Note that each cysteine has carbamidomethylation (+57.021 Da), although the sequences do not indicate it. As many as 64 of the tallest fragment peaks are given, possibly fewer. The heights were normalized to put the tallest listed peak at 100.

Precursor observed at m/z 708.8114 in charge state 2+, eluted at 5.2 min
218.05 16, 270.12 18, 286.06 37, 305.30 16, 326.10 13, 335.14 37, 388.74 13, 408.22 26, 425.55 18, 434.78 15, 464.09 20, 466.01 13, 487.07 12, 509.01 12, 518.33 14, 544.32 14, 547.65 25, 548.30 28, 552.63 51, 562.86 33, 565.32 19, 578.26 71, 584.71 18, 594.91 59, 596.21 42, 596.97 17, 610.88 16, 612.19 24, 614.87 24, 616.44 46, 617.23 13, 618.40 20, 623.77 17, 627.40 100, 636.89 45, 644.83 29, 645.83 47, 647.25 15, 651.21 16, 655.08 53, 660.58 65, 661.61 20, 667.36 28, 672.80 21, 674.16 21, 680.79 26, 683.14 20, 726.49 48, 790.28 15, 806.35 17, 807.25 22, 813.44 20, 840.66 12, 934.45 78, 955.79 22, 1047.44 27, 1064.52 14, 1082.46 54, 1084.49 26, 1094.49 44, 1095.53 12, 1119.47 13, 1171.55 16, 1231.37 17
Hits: {"KGHCQDINECR": "99%"}
Modifications: only the fixed ones
Molecular formula: C54H89N21O20S2
Bonds covered: 8 of 10
Organism: Homo sapiens
Neutral mass: 1415.608 Da
Order taken from the database: D6-I7, C10-R11
Identified fragments:
218.05 16 none, 270.12 18 none, 286.06 37 none, 305.30 16 b3-H2O, 326.10 13 none, 335.14 37 y2, 388.74 13 none, 408.22 26 none, 425.55 18 none, 434.78 15 none, 464.09 20 y3, 466.01 13 none, 487.07 12 none, 509.01 12 none, 518.33 14 none, 544.32 14 none, 547.65 25 none, 548.30 28 none, 552.63 51 none, 562.86 33 none, 565.32 19 none, 578.26 71 y4, 584.71 18 none, 594.91 59 none, 596.21 42 none, 596.97 17 none, 610.88 16 none, 612.19 24 none, 614.87 24 none, 616.44 46 y9(2+), 617.23 13 none, 618.40 20 none, 623.77 17 none, 627.40 100 none, 636.89 45 none, 644.83 29 y10(2+), 645.83 47 none, 647.25 15 none, 651.21 16 none, 655.08 53 none, 660.58 65 none, 661.61 20 none, 667.36 28 none, 672.80 21 none, 674.16 21 none, 680.79 26 none, 683.14 20 none, 726.49 48 none, 790.28 15 none, 806.35 17 y6, 807.25 22 none, 813.44 20 none, 840.66 12 none, 934.45 78 y7, 955.79 22 none, 1047.44 27 none, 1064.52 14 b9-H2O, 1082.46 54 b9, 1084.49 26 none, 1094.49 44 y8, 1095.53 12 y8 M+1, 1119.47 13 none, 1171.55 16 none, 1231.37 17 none

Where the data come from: Sample source (organism): Homo sapiens. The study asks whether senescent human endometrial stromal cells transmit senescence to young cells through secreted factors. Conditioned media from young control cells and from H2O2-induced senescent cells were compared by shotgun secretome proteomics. Recorded for this sample: strain: endometrial stromal cells from menstrual blood; material: conditioned medium (secretome); treatment: sublethal H2O2 oxidative stress (senescent); time: 7 days after oxidative stress; medium: serum-free DMEM/F12, 16 h conditioning. Digestion of the proteins employed trypsin. Which instrument? LTQ Orbitrap Velos. The fragment scans are low resolution (about ±0.5 m/z).